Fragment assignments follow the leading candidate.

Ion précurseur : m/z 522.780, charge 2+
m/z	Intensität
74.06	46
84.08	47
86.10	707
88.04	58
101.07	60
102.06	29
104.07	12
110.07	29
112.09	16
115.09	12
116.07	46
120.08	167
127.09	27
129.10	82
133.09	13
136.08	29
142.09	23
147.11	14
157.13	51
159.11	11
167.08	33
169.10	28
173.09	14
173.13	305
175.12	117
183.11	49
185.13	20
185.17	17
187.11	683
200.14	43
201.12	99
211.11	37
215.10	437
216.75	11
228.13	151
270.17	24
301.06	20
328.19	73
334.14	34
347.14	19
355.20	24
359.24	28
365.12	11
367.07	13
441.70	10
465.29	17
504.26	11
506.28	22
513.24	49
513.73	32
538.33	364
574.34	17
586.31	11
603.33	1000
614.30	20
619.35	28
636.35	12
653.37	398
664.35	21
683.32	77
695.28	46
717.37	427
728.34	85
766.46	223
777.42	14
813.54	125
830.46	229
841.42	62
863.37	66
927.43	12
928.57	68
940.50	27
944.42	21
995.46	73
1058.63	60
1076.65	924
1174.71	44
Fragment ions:
- y1 +R, 175.12
- y3 +AL, 359.24
- y4 +M[+15.9949], 506.28
- y5 +P, 603.33
- y6 +N, 717.37
- y7 +I, 830.46
- b2 +DV, 215.10
- b3 +I, 328.19
- y5-NH3, 586.31
- y6-CH4SO, 653.37
- y7-CH4SO, 766.46
- a1, 88.04
- a2, 187.11
- int. AL-CO, 157.13
- int. AL, 185.13
- int. IN-CO, 200.14
- int. IN, 228.13
- Imm-L/I, 86.10
- Imm-R-NH3, 112.09
Top hit: DVINPM[+15.9949]ALR
Confidence in the match: 99%
Modifications: oxidation on M6; Chemical formula: C44H77N13O14S; Explained intensity: 56%; Backbone bonds with an ion: 6 of 8; Protein's organism: Homo sapiens; Residues whose order the peaks leave open: D1-V2, A7-L8

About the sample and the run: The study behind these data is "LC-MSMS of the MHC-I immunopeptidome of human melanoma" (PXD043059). The analysed material came from Homo sapiens. The peptides were not produced by a protease digestion step. Spectra from orbitrap.